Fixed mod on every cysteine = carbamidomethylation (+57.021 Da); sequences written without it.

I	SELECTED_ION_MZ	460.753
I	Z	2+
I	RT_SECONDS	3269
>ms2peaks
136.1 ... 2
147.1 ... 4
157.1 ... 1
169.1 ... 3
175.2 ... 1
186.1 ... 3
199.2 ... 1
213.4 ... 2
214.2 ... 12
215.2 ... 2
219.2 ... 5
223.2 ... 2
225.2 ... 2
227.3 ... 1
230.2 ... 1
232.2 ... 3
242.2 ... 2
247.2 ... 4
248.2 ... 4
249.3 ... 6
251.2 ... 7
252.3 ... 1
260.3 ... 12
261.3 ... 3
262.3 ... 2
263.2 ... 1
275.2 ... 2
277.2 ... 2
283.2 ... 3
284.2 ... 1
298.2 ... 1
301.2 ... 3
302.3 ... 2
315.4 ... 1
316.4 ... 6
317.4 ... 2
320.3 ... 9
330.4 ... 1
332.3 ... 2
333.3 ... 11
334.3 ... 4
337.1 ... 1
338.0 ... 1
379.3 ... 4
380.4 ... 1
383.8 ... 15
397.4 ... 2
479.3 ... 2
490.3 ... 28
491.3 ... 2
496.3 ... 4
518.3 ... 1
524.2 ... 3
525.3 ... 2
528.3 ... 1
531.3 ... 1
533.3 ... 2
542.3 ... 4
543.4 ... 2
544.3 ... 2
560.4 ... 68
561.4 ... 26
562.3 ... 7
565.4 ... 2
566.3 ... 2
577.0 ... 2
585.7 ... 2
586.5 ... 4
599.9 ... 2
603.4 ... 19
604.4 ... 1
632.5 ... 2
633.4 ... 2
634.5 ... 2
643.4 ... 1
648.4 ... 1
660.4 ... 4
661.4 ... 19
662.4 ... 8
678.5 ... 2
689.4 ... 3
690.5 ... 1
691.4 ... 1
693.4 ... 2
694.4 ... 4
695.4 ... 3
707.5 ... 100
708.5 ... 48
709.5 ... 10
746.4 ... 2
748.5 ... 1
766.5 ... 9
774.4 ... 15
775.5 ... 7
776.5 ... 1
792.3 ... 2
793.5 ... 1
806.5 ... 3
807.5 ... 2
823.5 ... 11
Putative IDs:
#1 GGVFYHLK - near certain, 99%
Share of listed intensity explained: 55%; Bonds covered: 5 of 7; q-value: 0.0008; Source protein: Ribosomal RNA small subunit methyltransferase G 3 (rsmG3, Q6MGL7); Residues: 169-176; Neutral mass: 919.491 Da; Stretches of unproven order: Y5-H6
Labelled peaks:
* 147.1 = y1 +K
* 260.3 = y2 +L
* 560.4 = y4 +YH
* 707.5 = y5 +F
* 806.5 = y6 +V
* 214.2 = b3 +GGV
* 661.4 = b6 +FYH
* 774.4 = b7 +L
* 379.3 = y3-H2O
* 689.4 = y5-H2O
* 186.1 = a3
* 496.3 = a5
* 633.4 = a6
* 136.1 = imm(Y)
* 561.4 = y4 isotope
* 662.4 = b6 isotope
* 690.5 = y5-H2O isotope
* 708.5 = y5 isotope
* 775.5 = b7 isotope
* 807.5 = y6 isotope

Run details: The study tests whether the histone-fold protein Bd0055 is an abundant chromatin component in the predatory bacterium Bdellovibrio bacteriovorus. Label-free proteomics was done on whole cell extracts of attack-phase cells and on sucrose-gradient fractions (soluble top fraction versus nucleoid fraction) to measure protein abundance and nucleoid enrichment. This deposit holds whole cell extract runs and top-fraction runs, each in duplicate. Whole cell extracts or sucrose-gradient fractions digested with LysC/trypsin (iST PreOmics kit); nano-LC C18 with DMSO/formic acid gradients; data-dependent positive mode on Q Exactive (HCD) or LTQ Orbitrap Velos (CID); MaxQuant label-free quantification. Sample details: organism: Bdellovibrio bacteriovorus; material: cells; extract: sucrose gradient top fraction (soluble cytosolic proteins); method: LTQ Orbitrap Velos, CID, 120 min stepped gradient. Proteins were digested with trypsin. Fragmentation: CID. Fragment masses are of low resolution, good to about 0.5 m/z.